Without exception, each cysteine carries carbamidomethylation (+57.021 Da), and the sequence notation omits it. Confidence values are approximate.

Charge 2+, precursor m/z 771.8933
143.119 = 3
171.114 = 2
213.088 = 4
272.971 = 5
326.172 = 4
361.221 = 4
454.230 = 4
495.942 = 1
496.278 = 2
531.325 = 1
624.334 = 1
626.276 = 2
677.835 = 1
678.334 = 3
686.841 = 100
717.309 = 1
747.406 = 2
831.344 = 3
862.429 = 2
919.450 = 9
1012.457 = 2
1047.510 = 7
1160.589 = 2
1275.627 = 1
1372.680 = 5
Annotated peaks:
* 143.119 = a(2)
* 171.114 = b(2)
* 213.088 = internal PD
* 326.172 = internal PDI
* 361.221 = y(3)
* 454.230 = internal PDIQ
* 496.278 = b(5)
* 531.325 = y(5)
* 624.334 = b(6)
* 626.276 = internal PDIQGD
* 677.835 = y(13)-H2O++
* 678.334 = y(13)-NH3++
* 686.841 = y(13)++
* 747.406 = y(7)
* 862.429 = y(8)
* 919.450 = y(9)
* 1012.457 = b(10)
* 1047.510 = y(10)
* 1160.589 = y(11)
* 1275.627 = y(12)
* 1372.680 = y(13)
Top hit: AVPDIQGDSEAVSVR
ID confidence: 99%
Intensity explained: 94%
Bond coverage: 9 of 14
Protein: cAMP-dependent protein kinase inhibitor gamma (PKIG, Q9Y2B9)
Protein positions: 22-36
Taxon: Homo sapiens
Measured neutral mass: 1541.772 Da

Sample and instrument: The sample derives from Homo sapiens. Method used for fragmentation: HCD.